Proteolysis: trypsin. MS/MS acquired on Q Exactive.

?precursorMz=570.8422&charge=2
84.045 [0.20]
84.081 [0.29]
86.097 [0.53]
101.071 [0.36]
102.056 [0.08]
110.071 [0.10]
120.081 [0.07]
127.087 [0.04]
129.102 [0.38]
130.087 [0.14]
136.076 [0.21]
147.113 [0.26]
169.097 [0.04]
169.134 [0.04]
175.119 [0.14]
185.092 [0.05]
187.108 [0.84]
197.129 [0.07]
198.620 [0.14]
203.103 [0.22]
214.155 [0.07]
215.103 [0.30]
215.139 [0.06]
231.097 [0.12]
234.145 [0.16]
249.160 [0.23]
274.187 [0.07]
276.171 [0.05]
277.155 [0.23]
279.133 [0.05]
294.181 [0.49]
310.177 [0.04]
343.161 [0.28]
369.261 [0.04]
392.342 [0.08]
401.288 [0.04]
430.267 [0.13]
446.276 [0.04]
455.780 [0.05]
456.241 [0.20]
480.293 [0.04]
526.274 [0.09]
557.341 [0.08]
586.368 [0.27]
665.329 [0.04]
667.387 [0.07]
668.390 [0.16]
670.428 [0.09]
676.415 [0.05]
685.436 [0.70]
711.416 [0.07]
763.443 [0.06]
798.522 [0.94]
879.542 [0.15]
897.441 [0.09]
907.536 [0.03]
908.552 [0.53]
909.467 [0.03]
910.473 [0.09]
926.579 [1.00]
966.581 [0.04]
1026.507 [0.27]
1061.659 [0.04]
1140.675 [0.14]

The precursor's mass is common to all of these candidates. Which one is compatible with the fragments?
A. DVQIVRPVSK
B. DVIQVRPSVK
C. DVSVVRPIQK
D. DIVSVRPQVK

A fits best. Matched b and y ions stand at 12 for A, 8 for B, 3 for C and 1 for D.

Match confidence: very strong, 99%
Fragment assignments:
84.045  imm Q-17
84.081  imm K-17
86.097  imm L/I
101.071  imm Q
129.102  y1-18
130.087  y1-17
147.113  y1
169.134  int(PV-28)
187.108  a2
197.129  int(PV)
215.103  b2
234.145  y2
343.161  b3
369.261  int(IVR)
430.267  y4
456.241  b4
586.368  y5
685.436  y6
711.416  b6
798.522  y7
879.542  a8
907.536  b8
926.579  y8
1140.675  p